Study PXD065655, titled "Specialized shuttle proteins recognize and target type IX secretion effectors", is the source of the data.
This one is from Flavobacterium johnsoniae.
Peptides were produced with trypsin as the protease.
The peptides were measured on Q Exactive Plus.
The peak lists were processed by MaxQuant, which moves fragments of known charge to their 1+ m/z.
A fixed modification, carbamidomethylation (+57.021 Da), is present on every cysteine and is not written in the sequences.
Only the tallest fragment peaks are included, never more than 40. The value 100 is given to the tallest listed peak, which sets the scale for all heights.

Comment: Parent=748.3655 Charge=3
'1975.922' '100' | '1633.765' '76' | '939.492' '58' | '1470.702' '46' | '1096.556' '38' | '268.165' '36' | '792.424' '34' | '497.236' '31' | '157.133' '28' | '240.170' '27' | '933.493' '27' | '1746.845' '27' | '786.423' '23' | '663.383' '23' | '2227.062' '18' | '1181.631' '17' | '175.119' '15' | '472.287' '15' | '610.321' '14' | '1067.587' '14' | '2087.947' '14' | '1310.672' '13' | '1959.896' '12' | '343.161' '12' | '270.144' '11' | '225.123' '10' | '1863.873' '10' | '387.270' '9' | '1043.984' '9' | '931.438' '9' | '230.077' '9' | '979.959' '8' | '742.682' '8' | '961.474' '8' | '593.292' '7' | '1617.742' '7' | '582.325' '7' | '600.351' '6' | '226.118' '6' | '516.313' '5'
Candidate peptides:
* [+26.0157]-IQNDIYCENKFEFELVR: 0.75
Annotated peaks: 175.12 (y(1)), 230.08 (ND internal), 240.17 (a(2)), 268.17 (b(2)), 343.16 (NDI internal), 387.27 (y(3)), 497.24 (b(4)), 516.31 (y(4)), 582.33 (a(5)), 593.29 (b(5)-NH3), 610.32 (b(5)), 663.38 (y(5)), 742.68 (parent-NH3+++), 792.42 (y(6)), 931.44 (y(14)++), 939.49 (y(7)), 1043.98 (y(16)-NH3++), 1067.59 (y(8)), 1181.63 (y(9)), 1310.67 (y(10)), 1470.70 (y(11)), 1633.77 (y(12)), 1746.85 (y(13)), 1975.92 (y(15))